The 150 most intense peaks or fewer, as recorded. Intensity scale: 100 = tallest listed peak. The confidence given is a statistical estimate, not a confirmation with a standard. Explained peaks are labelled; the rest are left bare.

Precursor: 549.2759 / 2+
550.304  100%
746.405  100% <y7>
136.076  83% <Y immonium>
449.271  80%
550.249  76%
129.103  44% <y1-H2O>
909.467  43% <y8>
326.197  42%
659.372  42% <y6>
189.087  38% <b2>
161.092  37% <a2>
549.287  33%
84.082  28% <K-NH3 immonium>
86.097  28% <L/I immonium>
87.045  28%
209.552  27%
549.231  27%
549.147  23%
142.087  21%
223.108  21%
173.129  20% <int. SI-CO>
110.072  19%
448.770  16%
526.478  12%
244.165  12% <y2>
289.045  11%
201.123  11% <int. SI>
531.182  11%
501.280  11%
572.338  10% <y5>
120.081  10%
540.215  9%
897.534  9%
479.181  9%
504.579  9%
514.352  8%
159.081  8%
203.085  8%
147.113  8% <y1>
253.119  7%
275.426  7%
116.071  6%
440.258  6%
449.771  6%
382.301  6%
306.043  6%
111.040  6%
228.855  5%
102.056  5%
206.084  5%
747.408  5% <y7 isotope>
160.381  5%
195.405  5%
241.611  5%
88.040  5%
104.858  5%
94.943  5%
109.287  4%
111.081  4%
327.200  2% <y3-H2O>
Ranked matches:
1. TSYSSINTPK (0.99)
Calculated mass: 1096.5401 Da; Precursor error: -2.6 ppm; Protein's organism: Homo sapiens; Precursor neutral mass: 1096.537 Da; Residues the ladder does not order: T1-S2, I6-T8

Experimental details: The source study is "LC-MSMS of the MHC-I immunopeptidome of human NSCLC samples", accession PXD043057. The biological material was derived from Homo sapiens. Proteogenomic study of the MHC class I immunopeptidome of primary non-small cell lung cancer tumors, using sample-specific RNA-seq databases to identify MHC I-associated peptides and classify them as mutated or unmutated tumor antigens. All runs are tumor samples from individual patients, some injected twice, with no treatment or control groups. The peptides were analyzed without enzymatic digestion. Data acquired on orbitrap.